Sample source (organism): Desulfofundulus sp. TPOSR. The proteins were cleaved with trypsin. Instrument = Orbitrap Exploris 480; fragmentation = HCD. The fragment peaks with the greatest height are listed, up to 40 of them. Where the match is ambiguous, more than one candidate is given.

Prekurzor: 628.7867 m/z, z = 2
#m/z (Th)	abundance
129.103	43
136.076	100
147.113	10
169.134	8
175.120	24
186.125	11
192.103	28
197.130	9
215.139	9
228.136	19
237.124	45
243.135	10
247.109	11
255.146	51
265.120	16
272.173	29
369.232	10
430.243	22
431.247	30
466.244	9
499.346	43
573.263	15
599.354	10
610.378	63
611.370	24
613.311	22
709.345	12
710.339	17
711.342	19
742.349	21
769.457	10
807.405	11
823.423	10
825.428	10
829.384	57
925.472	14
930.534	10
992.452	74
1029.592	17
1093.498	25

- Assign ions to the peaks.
  136.076 immonium Y | 992.452 y7 | 829.384 y6 | 237.124 a2 | 1093.498 y8 | 175.120 y1 | 613.311 y4 | 742.349 y5 | 265.120 b2 | 247.109 b2-H2O | 466.244 y3

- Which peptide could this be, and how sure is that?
    YTYSEFYQR - 99%

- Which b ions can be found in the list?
  b2.